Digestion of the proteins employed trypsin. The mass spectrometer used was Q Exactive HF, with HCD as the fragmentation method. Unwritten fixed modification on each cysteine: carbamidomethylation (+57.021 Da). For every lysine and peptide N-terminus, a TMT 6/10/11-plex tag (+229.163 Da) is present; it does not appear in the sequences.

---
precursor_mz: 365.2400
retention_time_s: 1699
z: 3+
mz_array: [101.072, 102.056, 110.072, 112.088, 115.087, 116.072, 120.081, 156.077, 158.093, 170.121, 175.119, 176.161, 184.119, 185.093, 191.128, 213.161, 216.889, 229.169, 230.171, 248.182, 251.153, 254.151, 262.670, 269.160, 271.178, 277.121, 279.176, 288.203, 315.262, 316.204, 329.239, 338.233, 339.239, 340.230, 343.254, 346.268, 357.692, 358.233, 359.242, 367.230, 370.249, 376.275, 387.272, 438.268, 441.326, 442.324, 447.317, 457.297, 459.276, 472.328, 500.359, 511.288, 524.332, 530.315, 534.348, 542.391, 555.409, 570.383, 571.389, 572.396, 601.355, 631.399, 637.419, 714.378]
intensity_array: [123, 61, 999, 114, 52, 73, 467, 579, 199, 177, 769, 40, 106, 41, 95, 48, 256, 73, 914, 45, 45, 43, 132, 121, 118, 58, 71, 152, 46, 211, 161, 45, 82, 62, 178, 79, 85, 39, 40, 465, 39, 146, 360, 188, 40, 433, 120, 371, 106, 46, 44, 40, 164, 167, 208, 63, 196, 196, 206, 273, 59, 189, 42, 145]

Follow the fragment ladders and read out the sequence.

From precursor m/z 365.2400 and charge 3+, the neutral mass comes to 1092.698 Da.

Series: y; read from: C-terminus; start: water plus a proton (19.018):
y1 175.119: +156.101 = R
y2 288.203: +113.084 = L/I
y3 387.272: +99.069 = V
y4 524.332: +137.060 = H
y5 637.419: +113.087 = L/I
The last y ion falls 456.29 short of MH+, which corresponds to a gap that may be A + R, or L/I + N, or Q + V, after taking off the terminal +229.16 (this step gives no order)

Here is the b series, read from the N-terminus and starting from a proton (1.007):
b1 329.239: +328.232 = V with the terminal +229.16
b2 457.297: +128.058 = Q
b3 570.383: +113.086 = L/I

Result: VQLHVLR, 1092.697 Da (calculated). The masses do not tell L from I, so that choice is not read from the ladders.

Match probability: 99%
Peak identities: 110.072 is H immonium, 230.171 is cleaved tag, 175.119 is y1, 457.297 is b2, 387.272 is y3, 158.093 is y1-NH3, 570.383 is b3, 524.332 is y4, 329.239 is b1, 288.203 is y2, 262.670 is y4 2+, 101.072 is Q immonium, 271.178 is y2-NH3, 112.088 is R-NH3 immonium, 542.391 is a3, 637.419 is y5, 370.249 is y3-NH3